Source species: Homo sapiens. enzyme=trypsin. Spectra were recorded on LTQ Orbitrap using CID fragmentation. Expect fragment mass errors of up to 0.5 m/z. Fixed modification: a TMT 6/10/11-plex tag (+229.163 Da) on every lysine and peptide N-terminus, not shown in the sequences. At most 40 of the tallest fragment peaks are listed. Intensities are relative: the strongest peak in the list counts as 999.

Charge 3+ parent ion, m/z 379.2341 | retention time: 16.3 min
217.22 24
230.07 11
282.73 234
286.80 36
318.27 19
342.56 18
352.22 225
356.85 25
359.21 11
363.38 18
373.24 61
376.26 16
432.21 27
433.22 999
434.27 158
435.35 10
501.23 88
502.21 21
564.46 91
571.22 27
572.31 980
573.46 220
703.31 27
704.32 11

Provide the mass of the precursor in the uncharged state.
Neutral mass = 3 × (m/z − 1.00728) = 1134.680 Da.

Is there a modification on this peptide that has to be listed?
No.

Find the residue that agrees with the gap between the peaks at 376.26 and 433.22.
Between the peaks lies a gap of 56.96, matching glycine (G), for which the residue mass is 57.02.

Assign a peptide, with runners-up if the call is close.
VTAAMGK
Reliability: very high, 99%
Competing matches: nothing close

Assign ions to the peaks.
433.22 y2; 572.31 b4; 282.73 y3^2; 352.22 b5^2; 573.46 b4 M+1; 434.27 y2 M+1; 564.46 y3; 501.23 b3; 373.24 precursor-18^3; 286.80 b4^2; 703.31 b5; 217.22 y2^2; 502.21 b3 M+1; 376.26 y1; 704.32 b5 M+1